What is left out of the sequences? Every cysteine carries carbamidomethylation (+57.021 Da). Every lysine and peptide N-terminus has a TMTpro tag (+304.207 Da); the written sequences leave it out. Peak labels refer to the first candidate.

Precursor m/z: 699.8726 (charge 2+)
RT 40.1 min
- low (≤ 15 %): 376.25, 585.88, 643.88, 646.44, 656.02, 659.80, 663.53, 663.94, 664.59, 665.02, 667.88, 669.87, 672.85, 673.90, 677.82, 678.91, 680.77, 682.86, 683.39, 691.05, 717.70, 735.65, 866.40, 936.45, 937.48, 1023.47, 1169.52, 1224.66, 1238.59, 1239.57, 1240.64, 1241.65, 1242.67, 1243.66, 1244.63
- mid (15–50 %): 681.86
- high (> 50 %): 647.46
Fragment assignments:
- p-H2O²⁺, 691.05
- b6, 866.40
- b7, 937.48
- y10, 1023.47
- b10, 1224.66
Call: ASGCSVATVSR, fairly high
Modifications: only the fixed ones; Theoretical neutral mass: 1397.7258 Da; Error: +3.5 ppm; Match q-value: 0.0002; Organism: Streptomyces formicae; Stretches of unproven order: S2-V6, T8-S10

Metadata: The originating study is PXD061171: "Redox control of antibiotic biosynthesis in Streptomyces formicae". The sample derives from Streptomyces formicae. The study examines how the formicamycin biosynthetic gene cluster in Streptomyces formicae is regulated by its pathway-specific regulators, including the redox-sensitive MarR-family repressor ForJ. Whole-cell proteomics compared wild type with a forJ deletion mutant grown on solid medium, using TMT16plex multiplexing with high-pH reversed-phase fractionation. The sample was digested using trypsin. How were the spectra acquired? On Orbitrap Eclipse, using CID. Fragment m/z values are accurate only to about 0.5.